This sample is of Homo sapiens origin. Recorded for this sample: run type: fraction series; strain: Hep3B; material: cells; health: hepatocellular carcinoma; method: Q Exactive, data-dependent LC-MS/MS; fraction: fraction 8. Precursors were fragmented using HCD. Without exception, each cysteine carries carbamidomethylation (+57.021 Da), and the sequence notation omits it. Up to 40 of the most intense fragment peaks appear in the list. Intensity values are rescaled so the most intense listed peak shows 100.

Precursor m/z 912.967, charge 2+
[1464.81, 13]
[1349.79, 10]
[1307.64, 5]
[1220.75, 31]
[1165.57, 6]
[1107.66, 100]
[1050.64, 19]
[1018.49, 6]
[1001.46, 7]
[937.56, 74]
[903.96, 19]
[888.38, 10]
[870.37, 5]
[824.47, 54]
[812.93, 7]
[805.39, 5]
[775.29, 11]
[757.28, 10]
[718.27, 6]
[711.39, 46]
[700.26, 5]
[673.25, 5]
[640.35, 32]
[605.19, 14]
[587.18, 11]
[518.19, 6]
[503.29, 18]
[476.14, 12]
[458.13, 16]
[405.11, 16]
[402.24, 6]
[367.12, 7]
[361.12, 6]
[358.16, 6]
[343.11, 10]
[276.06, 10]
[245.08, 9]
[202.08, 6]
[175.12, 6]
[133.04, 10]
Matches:
1. EACDELGIILAHTNLR: firm, 99%
Modified residues: only the fixed ones
Calculated mass: 1823.9200 Da
Peak labels: {"133.04": "immonium C(cam)", "175.12": "y1", "245.08": "internal DE", "276.06": "internal CD", "343.11": "b3-H2O", "358.16": "internal DEL", "361.12": "b3", "402.24": "y3", "405.11": "internal CDE", "458.13": "b4-H2O", "476.14": "b4", "503.29": "y4", "518.19": "internal CDEL", "587.18": "b5-H2O", "605.19": "b5", "640.35": "y5", "700.26": "b6-H2O", "711.39": "y6", "718.27": "b6", "757.28": "b7-H2O", "775.29": "b7", "812.93": "y14^2", "824.47": "y7", "870.37": "b8-H2O", "888.38": "b8", "903.96": "parent-H2O^2", "937.56": "y8", "1001.46": "b9", "1050.64": "y9", "1107.66": "y10", "1220.75": "y11", "1349.79": "y12", "1464.81": "y13"}